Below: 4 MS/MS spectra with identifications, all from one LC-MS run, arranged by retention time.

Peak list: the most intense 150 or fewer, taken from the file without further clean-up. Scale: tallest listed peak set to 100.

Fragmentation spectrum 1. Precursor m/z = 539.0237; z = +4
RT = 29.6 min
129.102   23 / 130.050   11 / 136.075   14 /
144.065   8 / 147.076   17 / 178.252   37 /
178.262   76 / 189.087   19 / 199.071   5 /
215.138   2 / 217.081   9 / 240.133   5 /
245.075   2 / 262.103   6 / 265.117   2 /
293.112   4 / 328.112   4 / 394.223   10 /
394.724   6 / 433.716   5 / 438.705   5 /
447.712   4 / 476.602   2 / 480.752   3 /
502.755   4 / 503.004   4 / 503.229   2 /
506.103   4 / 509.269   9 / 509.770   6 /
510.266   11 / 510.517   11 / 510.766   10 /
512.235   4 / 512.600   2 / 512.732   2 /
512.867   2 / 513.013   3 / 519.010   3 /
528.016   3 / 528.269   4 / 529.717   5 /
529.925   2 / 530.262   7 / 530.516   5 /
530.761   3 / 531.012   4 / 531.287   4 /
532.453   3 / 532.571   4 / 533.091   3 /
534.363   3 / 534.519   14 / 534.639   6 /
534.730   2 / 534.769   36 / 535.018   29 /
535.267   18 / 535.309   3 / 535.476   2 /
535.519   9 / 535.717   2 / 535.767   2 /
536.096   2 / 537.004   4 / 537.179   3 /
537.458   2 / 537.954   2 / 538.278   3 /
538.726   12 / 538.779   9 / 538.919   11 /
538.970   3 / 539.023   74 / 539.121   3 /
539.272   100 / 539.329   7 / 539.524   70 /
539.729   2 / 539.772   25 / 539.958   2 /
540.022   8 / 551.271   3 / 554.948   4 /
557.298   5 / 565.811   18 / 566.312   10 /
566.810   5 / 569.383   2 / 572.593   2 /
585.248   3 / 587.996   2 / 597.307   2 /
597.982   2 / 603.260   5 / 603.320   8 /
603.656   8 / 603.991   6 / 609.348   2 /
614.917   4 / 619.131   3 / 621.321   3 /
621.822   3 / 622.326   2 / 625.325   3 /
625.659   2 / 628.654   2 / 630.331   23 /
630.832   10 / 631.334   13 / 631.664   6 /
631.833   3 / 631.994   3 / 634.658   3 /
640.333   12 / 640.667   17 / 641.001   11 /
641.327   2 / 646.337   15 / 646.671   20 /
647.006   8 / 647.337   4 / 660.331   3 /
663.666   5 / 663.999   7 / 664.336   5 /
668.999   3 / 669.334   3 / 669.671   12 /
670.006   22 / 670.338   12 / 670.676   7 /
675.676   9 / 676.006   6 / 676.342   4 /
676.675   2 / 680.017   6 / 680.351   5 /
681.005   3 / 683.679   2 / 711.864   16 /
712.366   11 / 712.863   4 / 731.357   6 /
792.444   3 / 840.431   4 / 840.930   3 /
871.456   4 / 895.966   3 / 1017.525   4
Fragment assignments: 147.08 -> y1 +Q, 262.10 -> y2 +D, 394.22 -> y6++, 1017.53 -> y8 +TE, 509.27 -> y8++, 565.81 -> y9++ +I, 630.33 -> y10++ +E, 711.86 -> y11++ +Y, 840.43 -> y13++ +EK, 603.32 -> y14+++ +K, 646.34 -> y15+++ +E, 680.02 -> y16+++ +T, 510.27 -> y16++++, 217.08 -> b2 +DT, 603.26 -> b5 +EKE, 731.36 -> b6 +K, 447.71 -> b7++ +Y, 512.24 -> b8++ +E, 669.67 -> b16+++, 130.05 -> y1-NH3, 245.08 -> y2-NH3, 557.30 -> y9-NH3++, 621.32 -> y10-H2O++, 895.97 -> y14-NH3++, 199.07 -> b2-H2O, 328.11 -> b3-H2O, 585.25 -> b5-H2O, 438.71 -> b7-H2O++, 503.23 -> b8-H2O++, 189.09 -> a2, 534.52 -> prec-H2O++++, 534.77 -> prec-NH3++++, 539.02 -> prec++++, 136.08 -> imm. Y, 394.72 -> y6++ isotope, 509.77 -> y8++ isotope, 510.52 -> y16++++ isotope, 510.77 -> y16++++ 2nd isotope, 512.73 -> b8++ isotope, 535.02 -> prec-NH3++++ isotope, 535.27 -> prec-NH3++++ 2nd isotope, 535.52 -> prec-NH3++++ 3rd isotope, 539.27 -> prec++++ isotope, 539.52 -> prec++++ 2nd isotope, 539.77 -> prec++++ 3rd isotope, 566.31 -> y9++ isotope, 566.81 -> y9++ 2nd isotope, 603.66 -> y14+++ isotope, 603.99 -> y14+++ 2nd isotope, 621.82 -> y10-H2O++ isotope, 622.33 -> y10-H2O++ 2nd isotope, 630.83 -> y10++ isotope, 631.33 -> y10++ 2nd isotope, 631.83 -> y10++ 3rd isotope, 646.67 -> y15+++ isotope, 647.01 -> y15+++ 2nd isotope, 647.34 -> y15+++ 3rd isotope, 670.01 -> b16+++ isotope, 670.34 -> b16+++ 2nd isotope, 670.68 -> b16+++ 3rd isotope, 680.35 -> y16+++ isotope, 712.37 -> y11++ isotope, 712.86 -> y11++ 2nd isotope, 840.93 -> y13++ isotope
First choice: DTEKEKYEITEQRKIDQ
ID confidence: 0.99
Modified residues: none; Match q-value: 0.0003

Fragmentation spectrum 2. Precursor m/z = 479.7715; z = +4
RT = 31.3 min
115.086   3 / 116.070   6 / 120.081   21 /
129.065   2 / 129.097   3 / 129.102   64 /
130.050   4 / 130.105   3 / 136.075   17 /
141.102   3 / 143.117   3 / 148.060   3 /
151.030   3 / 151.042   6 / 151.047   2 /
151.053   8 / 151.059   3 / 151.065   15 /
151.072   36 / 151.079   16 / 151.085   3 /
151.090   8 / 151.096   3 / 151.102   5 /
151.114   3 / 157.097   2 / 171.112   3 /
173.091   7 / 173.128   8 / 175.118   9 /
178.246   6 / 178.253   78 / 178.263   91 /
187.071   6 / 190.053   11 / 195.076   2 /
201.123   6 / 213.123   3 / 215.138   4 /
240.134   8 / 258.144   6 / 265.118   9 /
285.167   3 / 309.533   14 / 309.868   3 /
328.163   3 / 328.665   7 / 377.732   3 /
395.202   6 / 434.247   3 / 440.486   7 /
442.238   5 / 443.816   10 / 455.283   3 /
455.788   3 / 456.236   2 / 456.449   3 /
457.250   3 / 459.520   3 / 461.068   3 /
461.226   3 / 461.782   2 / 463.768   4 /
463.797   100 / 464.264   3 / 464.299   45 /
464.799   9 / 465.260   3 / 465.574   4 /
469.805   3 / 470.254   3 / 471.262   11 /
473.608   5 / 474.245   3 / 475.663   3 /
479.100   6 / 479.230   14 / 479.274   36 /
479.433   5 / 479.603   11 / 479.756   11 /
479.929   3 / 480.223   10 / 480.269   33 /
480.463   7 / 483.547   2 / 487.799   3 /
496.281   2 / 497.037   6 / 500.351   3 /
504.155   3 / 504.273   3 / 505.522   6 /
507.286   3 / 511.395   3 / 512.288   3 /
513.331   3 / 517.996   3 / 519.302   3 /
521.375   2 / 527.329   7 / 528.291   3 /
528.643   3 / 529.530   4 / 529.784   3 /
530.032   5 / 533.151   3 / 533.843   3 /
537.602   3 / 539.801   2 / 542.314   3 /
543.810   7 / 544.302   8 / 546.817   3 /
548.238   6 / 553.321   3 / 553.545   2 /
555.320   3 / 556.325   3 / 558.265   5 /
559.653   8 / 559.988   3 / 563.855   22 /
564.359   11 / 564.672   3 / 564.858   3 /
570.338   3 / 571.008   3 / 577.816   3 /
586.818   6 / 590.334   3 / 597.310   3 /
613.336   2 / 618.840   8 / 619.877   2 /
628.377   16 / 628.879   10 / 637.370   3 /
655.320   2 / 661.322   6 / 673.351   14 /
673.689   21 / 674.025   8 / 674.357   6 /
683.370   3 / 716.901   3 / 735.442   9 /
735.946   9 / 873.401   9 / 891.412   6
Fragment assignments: 175.12 -> y1 +R, 463.80 -> y7++, 309.53 -> y7+++, 513.33 -> y8++ +V, 563.86 -> y9++ +T, 628.38 -> y10++ +E, 735.44 -> y12++ +TL, 190.05 -> b1 +[+42.0106]-M[+15.9949], 548.24 -> b4 +EKT, 661.32 -> b5 +L, 891.41 -> b7 +ET, 455.28 -> y7-NH3++, 873.40 -> b7-H2O, 463.77 -> prec-CH4SO++++, 527.33 -> int(LERK), 309.87 -> y7+++ isotope, 464.30 -> y7++ isotope, 464.80 -> y7++ 2nd isotope, 564.36 -> y9++ isotope, 564.86 -> y9++ 2nd isotope, 628.88 -> y10++ isotope, 735.95 -> y12++ isotope
First choice: [+42.0106]-M[+15.9949]EKTLETVPLERKKR
ID confidence: 0.99
Modified residues: acetylation on the N-terminus and oxidation on M1; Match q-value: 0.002

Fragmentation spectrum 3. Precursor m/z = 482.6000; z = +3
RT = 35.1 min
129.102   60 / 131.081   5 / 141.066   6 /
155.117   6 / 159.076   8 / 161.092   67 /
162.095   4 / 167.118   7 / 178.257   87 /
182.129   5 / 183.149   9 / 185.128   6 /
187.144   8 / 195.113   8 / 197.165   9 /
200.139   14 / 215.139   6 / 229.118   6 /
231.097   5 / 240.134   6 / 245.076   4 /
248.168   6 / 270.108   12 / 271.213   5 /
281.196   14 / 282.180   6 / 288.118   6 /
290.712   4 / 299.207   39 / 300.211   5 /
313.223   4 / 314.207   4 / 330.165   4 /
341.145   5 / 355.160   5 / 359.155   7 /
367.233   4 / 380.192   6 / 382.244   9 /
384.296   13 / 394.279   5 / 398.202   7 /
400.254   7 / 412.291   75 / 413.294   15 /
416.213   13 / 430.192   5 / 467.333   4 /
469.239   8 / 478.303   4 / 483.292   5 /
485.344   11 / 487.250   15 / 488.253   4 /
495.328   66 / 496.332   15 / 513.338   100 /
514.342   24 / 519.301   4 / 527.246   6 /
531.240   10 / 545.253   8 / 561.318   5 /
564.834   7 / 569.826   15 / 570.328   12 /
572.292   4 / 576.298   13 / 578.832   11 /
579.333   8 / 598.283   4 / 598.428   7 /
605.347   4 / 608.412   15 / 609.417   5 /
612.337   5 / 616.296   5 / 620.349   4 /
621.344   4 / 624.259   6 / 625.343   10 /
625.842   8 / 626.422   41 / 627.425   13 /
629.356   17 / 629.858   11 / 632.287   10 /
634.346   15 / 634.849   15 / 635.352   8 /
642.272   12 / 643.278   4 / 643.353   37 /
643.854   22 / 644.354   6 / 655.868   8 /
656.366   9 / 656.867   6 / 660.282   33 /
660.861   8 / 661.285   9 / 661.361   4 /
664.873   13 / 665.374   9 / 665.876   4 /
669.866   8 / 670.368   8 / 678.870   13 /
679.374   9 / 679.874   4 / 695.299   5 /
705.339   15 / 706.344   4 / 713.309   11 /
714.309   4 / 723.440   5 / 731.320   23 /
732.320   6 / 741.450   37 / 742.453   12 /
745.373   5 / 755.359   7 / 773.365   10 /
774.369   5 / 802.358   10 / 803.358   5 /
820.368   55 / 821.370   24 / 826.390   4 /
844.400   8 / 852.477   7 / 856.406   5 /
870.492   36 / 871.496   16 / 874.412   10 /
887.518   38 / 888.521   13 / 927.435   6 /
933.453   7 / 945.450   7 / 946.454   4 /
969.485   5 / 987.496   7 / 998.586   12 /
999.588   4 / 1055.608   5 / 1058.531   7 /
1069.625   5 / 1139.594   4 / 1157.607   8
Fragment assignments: 161.09 -> y2 +AA, 576.30 -> y6, 705.34 -> y7 +E, 820.37 -> y8 +D, 933.45 -> y9 +I, 200.14 -> b2 +KA, 299.21 -> b3 +V, 412.29 -> b4 +L, 513.34 -> b5 +T, 626.42 -> b6 +I, 741.45 -> b7 +D, 870.49 -> b8 +E, 998.59 -> b9 +K, 1055.61 -> b10 +G, 578.83 -> b11++ +T, 643.35 -> b12++ +E, 678.87 -> b13++ +A, 430.19 -> y5-H2O, 802.36 -> y8-H2O, 182.13 -> b2-H2O, 281.20 -> b3-H2O, 282.18 -> b3-NH3, 394.28 -> b4-H2O, 495.33 -> b5-H2O, 248.17 -> b5-H2O++, 608.41 -> b6-H2O, 723.44 -> b7-H2O, 852.48 -> b8-H2O, 519.30 -> b10-H2O++, 569.83 -> b11-H2O++, 634.35 -> b12-H2O++, 669.87 -> b13-H2O++, 271.21 -> a3, 384.30 -> a4, 485.34 -> a5, 598.43 -> a6, 131.08 -> int(GT-CO), 141.07 -> int(GT-H2O), 159.08 -> int(GT), 187.14 -> int(LT-CO), 215.14 -> int(LT), 229.12 -> int(ID), 231.10 -> int(TE), 245.08 -> int(DE), 270.11 -> int(GTE-H2O), 288.12 -> int(GTE), 314.21 -> int(VLT), 330.17 -> int(TID), 359.16 -> int(GTEA), 416.21 -> int(EKGT), 162.10 -> y2 isotope, 300.21 -> b3 isotope, 413.29 -> b4 isotope, 496.33 -> b5-H2O isotope, 514.34 -> b5 isotope, 570.33 -> b11-H2O++ isotope, 579.33 -> b11++ isotope, 609.42 -> b6-H2O isotope, 627.43 -> b6 isotope, 634.85 -> b12-H2O++ isotope, 635.35 -> b12-H2O++ 2nd isotope, 643.85 -> b12++ isotope, 644.35 -> b12++ 2nd isotope, 670.37 -> b13-H2O++ isotope, 679.37 -> b13++ isotope, 679.87 -> b13++ 2nd isotope, 706.34 -> y7 isotope, 742.45 -> b7 isotope, 803.36 -> y8-H2O isotope, 821.37 -> y8 isotope, 871.50 -> b8 isotope, 999.59 -> b9 isotope
First choice: KAVLTIDEKGTEAA
ID confidence: 0.99
Modified residues: none; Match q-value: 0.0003

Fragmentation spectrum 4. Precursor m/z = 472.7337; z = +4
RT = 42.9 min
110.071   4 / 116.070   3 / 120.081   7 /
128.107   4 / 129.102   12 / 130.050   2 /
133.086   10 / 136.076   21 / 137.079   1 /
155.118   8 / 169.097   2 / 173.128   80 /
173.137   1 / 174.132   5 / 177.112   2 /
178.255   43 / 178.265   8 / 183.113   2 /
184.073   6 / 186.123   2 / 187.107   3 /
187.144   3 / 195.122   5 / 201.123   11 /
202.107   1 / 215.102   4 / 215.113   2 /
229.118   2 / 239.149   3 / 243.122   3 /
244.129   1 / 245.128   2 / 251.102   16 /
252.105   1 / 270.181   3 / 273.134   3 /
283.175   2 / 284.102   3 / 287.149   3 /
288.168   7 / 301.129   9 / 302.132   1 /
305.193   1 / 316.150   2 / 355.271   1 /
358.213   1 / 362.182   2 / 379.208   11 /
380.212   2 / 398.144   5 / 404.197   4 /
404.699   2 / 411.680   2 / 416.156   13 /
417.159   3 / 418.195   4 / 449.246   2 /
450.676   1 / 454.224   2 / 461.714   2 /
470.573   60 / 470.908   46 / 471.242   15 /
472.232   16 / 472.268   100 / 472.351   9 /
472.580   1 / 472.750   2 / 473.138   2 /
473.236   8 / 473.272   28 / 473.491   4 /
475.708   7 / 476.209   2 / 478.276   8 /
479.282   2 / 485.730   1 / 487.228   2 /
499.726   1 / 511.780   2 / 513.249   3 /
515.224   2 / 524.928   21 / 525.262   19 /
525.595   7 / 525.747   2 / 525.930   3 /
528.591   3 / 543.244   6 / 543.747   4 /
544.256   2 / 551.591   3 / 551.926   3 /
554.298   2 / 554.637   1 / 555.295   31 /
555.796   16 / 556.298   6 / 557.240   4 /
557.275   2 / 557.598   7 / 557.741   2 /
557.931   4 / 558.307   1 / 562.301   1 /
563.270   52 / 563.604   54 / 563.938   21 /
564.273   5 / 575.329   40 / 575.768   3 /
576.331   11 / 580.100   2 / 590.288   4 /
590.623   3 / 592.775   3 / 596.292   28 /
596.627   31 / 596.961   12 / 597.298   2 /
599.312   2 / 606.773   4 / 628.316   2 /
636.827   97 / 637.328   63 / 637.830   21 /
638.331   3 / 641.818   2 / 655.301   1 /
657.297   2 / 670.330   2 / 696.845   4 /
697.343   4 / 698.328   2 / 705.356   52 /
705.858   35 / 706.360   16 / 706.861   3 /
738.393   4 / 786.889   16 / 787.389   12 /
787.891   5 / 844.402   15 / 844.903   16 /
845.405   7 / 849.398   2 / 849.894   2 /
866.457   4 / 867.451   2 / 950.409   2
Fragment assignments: 379.21 -> y3 +FRG, 478.28 -> y4 +V, 575.33 -> y5 +P, 288.17 -> y5++, 738.39 -> y6 +Y, 866.46 -> y7 +Q, 511.78 -> y8++ +R, 555.30 -> y9++ +S, 636.83 -> y10++ +Y, 705.36 -> y11++ +H, 470.57 -> y11+++, 786.89 -> y12++ +Y, 524.93 -> y12+++, 844.40 -> y13++ +D, 563.27 -> y13+++, 596.29 -> y14+++ +V, 201.12 -> b2 +TV, 316.15 -> b3 +D, 575.77 -> b9++, 657.30 -> b10++ +Y, 215.11 -> y2-NH3, 362.18 -> y3-NH3, 558.31 -> y5-NH3, 628.32 -> y10-NH3++, 696.85 -> y11-NH3++, 183.11 -> b2-H2O, 173.13 -> a2, 187.11 -> int(VD-CO), 215.10 -> int(VD), 251.10 -> int(YS), 273.13 -> int(YH-CO), 301.13 -> int(YH), 416.16 -> int(DYH), 515.22 -> int(VDYH), 110.07 -> imm. H, 120.08 -> imm. F, 136.08 -> imm. Y, 137.08 -> imm. Y isotope, 174.13 -> a2 isotope, 252.11 -> int(YS) isotope, 302.13 -> int(YH) isotope, 380.21 -> y3 isotope, 417.16 -> int(DYH) isotope, 470.91 -> y11+++ isotope, 471.24 -> y11+++ 2nd isotope, 479.28 -> y4 isotope, 525.26 -> y12+++ isotope, 525.60 -> y12+++ 2nd isotope, 525.93 -> y12+++ 3rd isotope, 555.80 -> y9++ isotope, 556.30 -> y9++ 2nd isotope, 563.60 -> y13+++ isotope, 563.94 -> y13+++ 2nd isotope, 564.27 -> y13+++ 3rd isotope, 576.33 -> y5 isotope, 596.63 -> y14+++ isotope, 596.96 -> y14+++ 2nd isotope, 597.30 -> y14+++ 3rd isotope, 637.33 -> y10++ isotope, 637.83 -> y10++ 2nd isotope, 638.33 -> y10++ 3rd isotope, 697.34 -> y11-NH3++ isotope, 705.86 -> y11++ isotope, 706.36 -> y11++ 2nd isotope, 706.86 -> y11++ 3rd isotope, 787.39 -> y12++ isotope, 787.89 -> y12++ 2nd isotope, 844.90 -> y13++ isotope, 845.41 -> y13++ 2nd isotope
First choice: TVDYHYSRQYPVFRG
ID confidence: 0.99
Modified residues: none; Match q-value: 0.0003

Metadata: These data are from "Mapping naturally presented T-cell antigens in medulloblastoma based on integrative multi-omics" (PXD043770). The sample was obtained from Homo sapiens. Conditions of this sample: material: brain tumor tissue; clinical group: medulloblastoma; extract: HLA class II immunoprecipitation (Tü39 and L243). Peptides analyzed as is, no protease digest. Recorded with HCD fragmentation (instrument: Orbitrap Fusion Lumos).